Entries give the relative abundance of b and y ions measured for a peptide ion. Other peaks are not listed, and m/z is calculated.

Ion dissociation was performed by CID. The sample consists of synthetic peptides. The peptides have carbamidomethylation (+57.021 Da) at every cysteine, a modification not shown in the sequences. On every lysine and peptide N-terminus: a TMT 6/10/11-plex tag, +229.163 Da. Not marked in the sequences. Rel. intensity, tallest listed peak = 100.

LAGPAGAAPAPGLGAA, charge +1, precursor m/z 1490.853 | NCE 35
-----
1) (1401.805) 27 b15
2) (1330.768) 15 b14
3) (1273.747) 33 b13
4) (1160.662) 10 b12
5) (1148.606) 7 y15
6) (1077.569) 16 y14
7) (1020.547) 8 y13
8) (1006.588) 81 b10
9) (935.551) 9 b9
10) (852.457) 1 y11
11) (838.498) 100 b8
12) (767.461) 80 b7
13) (724.399) 7 y9
14) (696.424) 37 b6
15) (653.362) 14 y8
16) (639.403) 21 b5
17) (568.366) 2 b4
18) (485.272) 13 y6
19) (471.313) 8 b3
20) (414.291) 1 b2
-----

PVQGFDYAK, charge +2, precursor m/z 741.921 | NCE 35
-----
1) (1156.620) 5 y8
2) (1107.567) 13 b8
3) (1057.552) 9 y7
4) (1036.530) 8 b7
5) (929.493) 39 y6
6) (873.467) 93 b6
7) (872.472) 10 y5
8) (758.440) 9 b5
9) (725.403) 13 y4
10) (611.371) 43 b4
11) (610.376) 100 y3
12) (554.350) 29 b3
13) (447.313) 11 y2
14) (426.291) 22 b2
15) (376.276) 23 y1
-----

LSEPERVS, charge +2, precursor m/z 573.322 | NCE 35
-----
1) (803.389) 22 y7
2) (785.424) 25 b5
3) (716.357) 4 y6
4) (656.382) 2 b4
5) (587.315) 41 y5
6) (520.801) 29 b7++
7) (490.262) 1 y4
8) (471.266) 100 b6++
9) (430.286) 12 b2
10) (402.198) 2 y7++
11) (361.219) 16 y3
12) (358.682) 1 y6++
13) (343.254) 13 b1
-----

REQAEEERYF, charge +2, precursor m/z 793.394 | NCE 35
-----
1) (1200.517) 24 y9
2) (1101.537) 44 b7
3) (1071.474) 16 y8
4) (972.495) 97 b6
5) (943.416) 9 y7
6) (872.378) 5 y6
7) (843.452) 53 b5
8) (743.336) 42 y5
9) (714.410) 29 b4
10) (710.855) 51 b9++
11) (643.372) 7 b3
12) (629.323) 95 b8++
13) (614.293) 100 y4
14) (551.272) 15 b7++
15) (515.314) 10 b2
16) (486.751) 13 b6++
17) (485.251) 41 y3
18) (422.230) 7 b5++
19) (386.271) 18 b1
20) (329.150) 4 y2
-----

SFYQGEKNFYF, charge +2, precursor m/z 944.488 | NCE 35
-----
1) (1571.773) 7 y10
2) (1424.705) 10 y9
3) (1412.757) 1 b8
4) (1298.714) 2 b7
5) (1261.641) 9 y8
6) (1133.583) 22 y7
7) (1076.561) 3 y6
8) (947.519) 3 y5
9) (861.948) 100 b10++
10) (812.414) 7 b5
11) (780.417) 77 b9++
12) (755.393) 19 b4
13) (706.882) 44 b8++
14) (649.861) 15 b7++
15) (627.334) 13 b3
16) (464.271) 11 b2
17) (317.202) 5 b1
-----

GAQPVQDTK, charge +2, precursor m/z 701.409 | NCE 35
-----
1) (1115.626) 2 y8
2) (1044.589) 14 y7
3) (1026.542) 11 b8
4) (925.494) 100 b7
5) (916.530) 82 y6
6) (819.477) 4 y5
7) (810.467) 10 b6
8) (720.409) 15 y4
9) (682.409) 22 b5
10) (592.350) 19 y3
11) (583.340) 7 b4
12) (486.287) 68 b3
13) (477.323) 99 y2
14) (458.769) 16 y6++
15) (410.242) 2 y5++
16) (376.276) 12 y1
17) (358.229) 17 b2
18) (287.192) 9 b1
-----

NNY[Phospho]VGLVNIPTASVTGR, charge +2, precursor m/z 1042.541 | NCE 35
-----
1) (1909.962) 3 b16
2) (1740.868) 4 y16
3) (1652.825) 1 b13
4) (1626.825) 2 y15
5) (1565.793) 2 b12
6) (1393.708) 3 b10
7) (1383.795) 10 y14
8) (1296.655) 58 b9
9) (1284.727) 26 y13
10) (1227.706) 5 y12
11) (1183.571) 25 b8
12) (1114.621) 21 y11
13) (1069.528) 25 b7
14) (1015.553) 38 y10
15) (970.460) 23 b6
16) (901.510) 20 y9
17) (857.376) 10 b5
18) (800.354) 17 b4
19) (788.426) 100 y8
20) (701.286) 13 b3
21) (692.401) 2 y14++
22) (691.373) 3 y7
23) (590.326) 4 y6
24) (519.289) 5 y5
25) (458.256) 6 b2
26) (432.257) 2 y4
27) (344.213) 3 b1
28) (333.188) 1 y3
-----

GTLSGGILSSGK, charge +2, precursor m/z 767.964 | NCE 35
-----
1) (1248.736) 14 y11
2) (1159.652) 9 b11
3) (1147.688) 34 y10
4) (1102.631) 12 b10
5) (1034.604) 86 y9
6) (1015.599) 43 b9
7) (947.572) 73 y8
8) (928.567) 75 b8
9) (890.551) 34 y7
10) (833.529) 19 y6
11) (815.482) 71 b7
12) (720.445) 94 y5
13) (702.398) 55 b6
14) (645.377) 24 b5
15) (607.361) 100 y4
16) (588.355) 47 b4
17) (520.329) 51 y3
18) (517.806) 1 y9++
19) (501.323) 43 b3
20) (474.290) 2 y8++
21) (433.297) 29 y2
22) (388.239) 34 b2
23) (376.276) 16 y1
24) (287.192) 12 b1
-----

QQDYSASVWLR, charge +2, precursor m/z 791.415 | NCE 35
-----
1) (1407.711) 12 b10
2) (1294.627) 10 b9
3) (1224.601) 17 y10
4) (1108.547) 21 b8
5) (1096.542) 12 y9
6) (1009.479) 11 b7
7) (981.515) 89 y8
8) (922.447) 9 b6
9) (851.410) 7 b5
10) (818.452) 11 y7
11) (764.378) 19 b4
12) (731.420) 8 y6
13) (660.383) 7 y5
14) (601.314) 100 b3
15) (573.351) 3 y4
16) (486.287) 10 b2
17) (474.282) 8 y3
18) (358.229) 13 b1
19) (330.695) 5 y5++
20) (288.203) 2 y2
-----

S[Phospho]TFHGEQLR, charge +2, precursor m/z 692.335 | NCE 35
-----
1) (1209.550) 21 b8
2) (1096.466) 13 b7
3) (987.501) 79 y8
4) (968.408) 37 b6
5) (886.453) 85 y7
6) (839.365) 7 b5
7) (782.344) 51 b4
8) (739.385) 84 y6
9) (605.279) 17 b8++
10) (602.326) 100 y5
11) (548.737) 21 b7++
12) (545.304) 16 y4
13) (498.216) 18 b2
14) (416.262) 66 y3
15) (397.169) 33 b1
16) (370.196) 4 y6++
17) (301.666) 4 y5++
18) (288.203) 15 y2
19) (273.156) 3 y4++
-----

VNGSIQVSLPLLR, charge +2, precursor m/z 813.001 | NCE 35
-----
1) (1450.883) 21 b12
2) (1337.799) 12 b11
3) (1296.763) 100 y12
4) (1224.715) 1 b10
5) (1182.720) 38 y11
6) (1127.662) 55 b9
7) (1125.699) 17 y10
8) (1038.667) 29 y9
9) (1014.578) 50 b8
10) (927.546) 50 b7
11) (925.583) 51 y8
12) (828.478) 59 b6
13) (797.524) 51 y7
14) (700.419) 41 b5
15) (698.456) 55 y6
16) (611.424) 18 y5
17) (587.335) 46 b4
18) (500.303) 14 b3
19) (498.340) 60 y4
20) (463.295) 3 y8++
21) (443.282) 23 b2
22) (401.287) 2 y3
23) (399.266) 2 y7++
24) (329.239) 32 b1
25) (288.203) 3 y2
-----

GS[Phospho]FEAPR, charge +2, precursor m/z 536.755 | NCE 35
-----
1) (898.391) 6 b6
2) (801.338) 79 b5
3) (786.318) 1 y6
4) (730.301) 74 b4
5) (619.320) 66 y5
6) (601.258) 4 b3
7) (472.251) 16 y4
8) (454.190) 18 b2
9) (393.663) 2 y6++
10) (343.209) 100 y3
11) (287.192) 3 b1
12) (272.172) 68 y2
13) (175.119) 14 y1
-----